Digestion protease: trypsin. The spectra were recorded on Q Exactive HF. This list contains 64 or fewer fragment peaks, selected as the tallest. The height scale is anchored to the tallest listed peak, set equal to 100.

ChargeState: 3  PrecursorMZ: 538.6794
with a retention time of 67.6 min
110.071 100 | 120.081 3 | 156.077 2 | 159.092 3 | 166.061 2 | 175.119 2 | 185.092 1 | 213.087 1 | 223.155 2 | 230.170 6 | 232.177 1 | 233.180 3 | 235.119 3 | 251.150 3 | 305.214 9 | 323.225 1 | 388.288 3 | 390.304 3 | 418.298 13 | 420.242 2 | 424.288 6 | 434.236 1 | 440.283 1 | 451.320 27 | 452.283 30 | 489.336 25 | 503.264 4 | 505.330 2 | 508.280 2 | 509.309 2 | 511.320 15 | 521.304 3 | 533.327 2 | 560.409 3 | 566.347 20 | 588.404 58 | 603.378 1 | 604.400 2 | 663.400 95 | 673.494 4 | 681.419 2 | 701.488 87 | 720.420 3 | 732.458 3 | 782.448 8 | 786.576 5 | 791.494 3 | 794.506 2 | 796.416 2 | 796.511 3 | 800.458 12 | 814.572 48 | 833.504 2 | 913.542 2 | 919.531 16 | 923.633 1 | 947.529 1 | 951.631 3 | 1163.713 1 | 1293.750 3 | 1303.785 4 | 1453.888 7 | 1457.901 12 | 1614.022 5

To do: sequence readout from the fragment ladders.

Converting the precursor at m/z 538.6794 (3+) to neutral mass gives 1613.016 Da.

From the C-terminus, the y series, with water plus one proton (19.018) as its origin:
y1 451.320: +432.302 = K(+304.21)
y2 566.347: +115.027 = D
y3 663.400: +97.053 = P
y4 800.458: +137.058 = H
y5 913.542: +113.084 = L/I
Interval from the last y ion to the full peptide (MH+): 700.48 = an unread stretch

Take a proton (1.007) as the start and read the b series from the N-terminus:
b1 418.298: +417.291 = L/I with the terminal +304.21
b2 489.336: +71.038 = A
b3 588.404: +99.068 = V
b4 701.488: +113.084 = L/I
b5 814.572: +113.084 = L/I
b6 951.631: +137.059 = H
b8 1163.713: +212.082 = a gap (could be D + P, in either order)
From the last b ion to the whole peptide (MH+ - H2O): 432.30 = K(+304.21)

With a calculated mass of 1613.016 Da, [+304.2071]-LAVLLHPDK[+304.2071] is the matched peptide. Caveat: nothing in these steps tells L from I.

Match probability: 99%
Fragment ions:
imm. H	110.071
y3	663.400
b4	701.488
b3	588.404
b5	814.572
y1	451.320
b2	489.336
y2	566.347
b1	418.298
y4	800.458
cleaved tag	305.214
y4-H2O	782.448
prec	1614.022
a5	786.576
a4	673.494
a3	560.409
a1	390.304
int. LH	251.150
b6	951.631
int. HP	235.119
y5	913.542
int. LH-CO	223.155
int. PD-CO	185.092
a6	923.633
int. PD	213.087
b8	1163.713